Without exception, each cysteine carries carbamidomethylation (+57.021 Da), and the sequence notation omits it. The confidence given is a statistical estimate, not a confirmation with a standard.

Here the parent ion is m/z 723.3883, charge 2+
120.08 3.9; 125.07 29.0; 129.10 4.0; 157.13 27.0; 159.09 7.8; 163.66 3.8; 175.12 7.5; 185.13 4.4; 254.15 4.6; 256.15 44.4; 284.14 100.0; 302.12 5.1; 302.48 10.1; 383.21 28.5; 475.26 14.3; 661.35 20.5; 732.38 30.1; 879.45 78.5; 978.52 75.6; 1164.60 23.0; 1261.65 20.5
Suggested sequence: AIPWVFAWTQAR [near certain]
Modifications: none; Calculated monoisotopic mass: 1444.7616 Da; Precursor error: +0.3 ppm; Cleavages seen: 8 of 11; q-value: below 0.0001; Observed mass: 1444.762 Da; Order not shown by the fragments: A1-I2, T9-A11
Annotated peaks:
int PW: 284.14
y7: 879.45
y8: 978.52
int PW-CO: 256.15
y6: 732.38
int PWV: 383.21
a2: 157.13
y9: 1164.60
y5: 661.35
y10: 1261.65
y4: 475.26
immonium W: 159.09
y1: 175.12
b2: 185.13
immonium F: 120.08

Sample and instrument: Sample: Microbacterium sp. Conditions of this sample: strain: HG3. Protease used: trypsin. Analysis was carried out on Q Exactive HF.